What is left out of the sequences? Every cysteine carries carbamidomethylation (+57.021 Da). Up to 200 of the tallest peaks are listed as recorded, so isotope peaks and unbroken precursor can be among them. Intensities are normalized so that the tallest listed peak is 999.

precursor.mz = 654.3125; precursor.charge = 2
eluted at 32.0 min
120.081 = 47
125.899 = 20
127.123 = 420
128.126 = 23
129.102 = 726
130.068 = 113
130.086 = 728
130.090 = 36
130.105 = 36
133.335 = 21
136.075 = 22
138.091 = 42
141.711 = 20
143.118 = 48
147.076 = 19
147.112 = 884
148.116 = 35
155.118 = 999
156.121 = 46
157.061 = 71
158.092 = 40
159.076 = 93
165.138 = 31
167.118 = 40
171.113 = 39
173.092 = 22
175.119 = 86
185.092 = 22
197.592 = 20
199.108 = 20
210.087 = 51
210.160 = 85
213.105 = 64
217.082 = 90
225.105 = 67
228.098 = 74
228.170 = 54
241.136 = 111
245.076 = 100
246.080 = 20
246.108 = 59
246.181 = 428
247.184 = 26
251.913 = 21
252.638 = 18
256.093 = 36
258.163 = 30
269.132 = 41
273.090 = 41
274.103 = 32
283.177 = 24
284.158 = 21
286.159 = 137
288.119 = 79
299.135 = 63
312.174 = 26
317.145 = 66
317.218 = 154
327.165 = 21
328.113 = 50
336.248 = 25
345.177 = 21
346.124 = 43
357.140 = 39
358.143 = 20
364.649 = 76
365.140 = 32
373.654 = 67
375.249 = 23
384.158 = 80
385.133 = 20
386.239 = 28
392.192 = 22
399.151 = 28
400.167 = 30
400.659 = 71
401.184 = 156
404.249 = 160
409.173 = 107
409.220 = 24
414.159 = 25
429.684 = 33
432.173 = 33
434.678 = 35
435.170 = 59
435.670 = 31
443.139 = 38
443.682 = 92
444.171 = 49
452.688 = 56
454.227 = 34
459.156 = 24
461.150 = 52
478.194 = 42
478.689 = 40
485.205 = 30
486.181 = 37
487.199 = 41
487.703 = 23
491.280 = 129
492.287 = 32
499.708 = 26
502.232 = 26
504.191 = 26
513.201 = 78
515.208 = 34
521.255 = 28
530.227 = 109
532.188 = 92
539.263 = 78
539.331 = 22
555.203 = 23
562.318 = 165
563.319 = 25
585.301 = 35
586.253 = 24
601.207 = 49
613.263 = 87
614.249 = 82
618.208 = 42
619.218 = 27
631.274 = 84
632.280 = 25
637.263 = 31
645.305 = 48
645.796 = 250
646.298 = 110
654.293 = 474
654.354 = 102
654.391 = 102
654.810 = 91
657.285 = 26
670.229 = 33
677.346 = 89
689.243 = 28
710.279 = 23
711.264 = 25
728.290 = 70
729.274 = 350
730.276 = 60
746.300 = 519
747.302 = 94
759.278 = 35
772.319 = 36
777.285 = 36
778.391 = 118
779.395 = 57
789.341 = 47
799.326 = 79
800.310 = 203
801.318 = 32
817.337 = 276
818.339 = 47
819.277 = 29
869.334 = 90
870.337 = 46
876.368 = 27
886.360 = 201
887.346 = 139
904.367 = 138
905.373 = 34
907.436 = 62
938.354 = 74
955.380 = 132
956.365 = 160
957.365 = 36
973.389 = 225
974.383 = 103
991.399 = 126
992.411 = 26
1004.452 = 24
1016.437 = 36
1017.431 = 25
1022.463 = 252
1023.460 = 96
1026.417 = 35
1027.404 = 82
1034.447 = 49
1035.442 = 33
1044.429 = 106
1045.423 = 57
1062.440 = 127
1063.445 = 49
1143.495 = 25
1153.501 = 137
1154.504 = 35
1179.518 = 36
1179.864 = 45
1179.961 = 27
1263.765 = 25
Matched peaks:
147.112 → y1
246.181 → y2
317.218 → y3
404.249 → y4
491.280 → y5
562.318 → y6
677.346 → y7
778.391 → y8
907.436 → y9
1022.463 → y10
1153.501 → y11
155.118 → b1
286.159 → b2
401.184 → b3
530.227 → b4
631.274 → b5
746.300 → b6
373.654 → b6(2+)
817.337 → b7
409.173 → b7(2+)
904.367 → b8
452.688 → b8(2+)
991.399 → b9
1062.440 → b10
129.102 → y1-H2O
130.086 → y1-NH3
228.170 → y2-H2O
386.239 → y4-H2O
1004.452 → y10-H2O
269.132 → b2-NH3
384.158 → b3-NH3
513.201 → b4-NH3
613.263 → b5-H2O
614.249 → b5-NH3
728.290 → b6-H2O
729.274 → b6-NH3
364.649 → b6-H2O(2+)
365.140 → b6-NH3(2+)
799.326 → b7-H2O
800.310 → b7-NH3
400.167 → b7-H2O(2+)
400.659 → b7-NH3(2+)
886.360 → b8-H2O
887.346 → b8-NH3
443.682 → b8-H2O(2+)
444.171 → b8-NH3(2+)
973.389 → b9-H2O
487.199 → b9-H2O(2+)
1044.429 → b10-H2O
1143.495 → b11-H2O
127.123 → a1
258.163 → a2
502.232 → a4
789.341 → a7
1034.447 → a10
645.305 → parent-H2O(2+)
645.796 → parent-NH3(2+)
143.118 → int(AV-CO)
159.076 → int(AS)
171.113 → int(AV)
217.082 → int(TD)
228.098 → int(ASS-H2O)
245.076 → int(DE)
246.108 → int(ASS)
256.093 → int(DAS-H2O)
274.103 → int(DAS)
288.119 → int(TDA)
317.145 → int(ASSA)
328.113 → int(DET-H2O)
345.177 → int(SSAV)
346.124 → int(DET)
461.150 → int(DETD)
128.126 → a1 13C
148.116 → y1 13C
156.121 → b1 13C
246.080 → int(DE) 13C
247.184 → y2 13C
487.703 → b9-H2O(2+) 13C
492.287 → y5 13C
563.319 → y6 13C
632.280 → b5 13C
646.298 → parent-NH3(2+) 13C
730.276 → b6-NH3 13C
747.302 → b6 13C
779.395 → y8 13C
801.318 → b7-NH3 13C
818.339 → b7 13C
905.373 → b8 13C
1023.460 → y10 13C
1035.442 → a10 13C
1045.423 → b10-H2O 13C
1063.445 → b10 13C
1154.504 → y11 13C
Best candidate: [Delta:H(2)C(2)]-KMDETDASSAVK (probable)
Modified residues: an acetaldehyde adduct on the N-terminus | Theoretical neutral mass: 1306.6075 Da | Precursor neutral mass: 1306.610 Da | Order not shown by the fragments: none

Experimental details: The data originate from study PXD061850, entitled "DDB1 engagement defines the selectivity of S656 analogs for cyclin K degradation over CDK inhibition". The sample analysed here came from Homo sapiens. Sample details: strain: OCI-AML5; material: cells. Proteolytic enzyme: trypsin. Instrument used: Q Exactive HF. Fragmentation used: HCD.